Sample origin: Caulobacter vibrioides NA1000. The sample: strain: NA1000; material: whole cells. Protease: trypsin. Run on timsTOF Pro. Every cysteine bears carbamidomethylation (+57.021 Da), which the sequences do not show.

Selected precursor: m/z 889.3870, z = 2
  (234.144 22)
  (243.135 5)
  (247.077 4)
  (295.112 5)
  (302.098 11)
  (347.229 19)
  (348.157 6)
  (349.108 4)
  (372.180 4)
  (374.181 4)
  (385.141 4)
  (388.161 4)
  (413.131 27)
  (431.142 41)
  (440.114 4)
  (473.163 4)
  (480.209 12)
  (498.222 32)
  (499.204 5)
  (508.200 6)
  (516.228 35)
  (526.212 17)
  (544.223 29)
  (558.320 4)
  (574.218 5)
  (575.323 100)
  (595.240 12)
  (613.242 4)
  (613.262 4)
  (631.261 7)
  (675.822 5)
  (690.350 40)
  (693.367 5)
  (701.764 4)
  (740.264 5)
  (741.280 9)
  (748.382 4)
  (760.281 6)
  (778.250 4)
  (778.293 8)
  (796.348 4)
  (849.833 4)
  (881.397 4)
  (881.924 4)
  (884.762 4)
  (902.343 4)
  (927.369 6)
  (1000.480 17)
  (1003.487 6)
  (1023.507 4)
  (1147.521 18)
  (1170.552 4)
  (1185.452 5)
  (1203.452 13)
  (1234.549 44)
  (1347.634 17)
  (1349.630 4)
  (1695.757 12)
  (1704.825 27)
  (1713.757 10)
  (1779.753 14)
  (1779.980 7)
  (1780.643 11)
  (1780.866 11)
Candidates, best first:
- EGDEISM[Oxidation]FYDPMISK (near certain)
Modified residues: oxidation on M7; Formula: C77H116N16O28S2; Calculated monoisotopic mass: 1776.7586 Da; Share of listed intensity explained: 64%; Bonds covered: 10 of 14; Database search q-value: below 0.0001; Organism: Caulobacter vibrioides; Observed mass: 1776.759 Da
Annotated peaks: 234.144 (y(2)); 243.135 (int. EI); 295.112 (int. M[Oxidation]F); 302.098 (b(3)); 347.229 (y(3)); 348.157 (int. ISM[Oxidation]); 413.131 (b(4)-H2O); 431.142 (b(4)); 516.228 (a(5)); 526.212 (b(5)-H2O); 544.223 (b(5)); 575.323 (y(5)); 613.242 (b(6)-H2O); 631.261 (b(6)); 690.350 (y(6)); 760.281 (b(7)-H2O); 778.293 (b(7)); 796.348 (y(13) 2+); 1000.480 (y(8)); 1147.521 (y(9)); 1170.552 (y(10)-CH4SO); 1203.452 (b(10)); 1234.549 (y(10)); 1347.634 (y(11))